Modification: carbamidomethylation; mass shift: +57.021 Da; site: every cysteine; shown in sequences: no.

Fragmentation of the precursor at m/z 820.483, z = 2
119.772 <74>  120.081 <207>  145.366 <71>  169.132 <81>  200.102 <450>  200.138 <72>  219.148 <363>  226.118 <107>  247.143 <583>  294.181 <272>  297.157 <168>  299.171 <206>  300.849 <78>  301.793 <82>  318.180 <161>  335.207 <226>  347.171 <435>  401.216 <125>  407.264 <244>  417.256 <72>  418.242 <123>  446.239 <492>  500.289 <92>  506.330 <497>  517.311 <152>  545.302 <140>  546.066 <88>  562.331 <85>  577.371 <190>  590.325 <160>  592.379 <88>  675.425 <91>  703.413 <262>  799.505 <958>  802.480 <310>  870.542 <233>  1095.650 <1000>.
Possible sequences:
* VFAQVPQAPPVLVFK [98%]
Modified residues: none
Molecular formula: C81H126N18O18
Calculated monoisotopic mass: 1638.9497 Da
Precursor neutral mass: 1638.951 Da
Peptide ends: one end was not made by the enzyme
Ions assigned: 294.181: y2 | 506.330: y4 | 799.505: y7 | 870.542: y8 | 1095.650: y10 | 247.143: b2 | 318.180: b3 | 446.239: b4 | 545.302: b5 | 219.148: a2 | 418.242: a4 | 517.311: a5 | 200.102: internal AQ | 226.118: internal PQ | 297.157: internal PQA | 299.171: internal AQV | 347.171: internal FAQ | 407.264: internal PPVL | 590.325: internal PQAPPV | 120.081: imm. F

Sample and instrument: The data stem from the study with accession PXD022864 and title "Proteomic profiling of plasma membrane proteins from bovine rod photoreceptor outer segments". The study covers Bos taurus and Mus musculus. Experimental condition: material: retina serial section; section number: 3. Digested with trypsin. MS instrument: Q Exactive HF | fragmentation: HCD.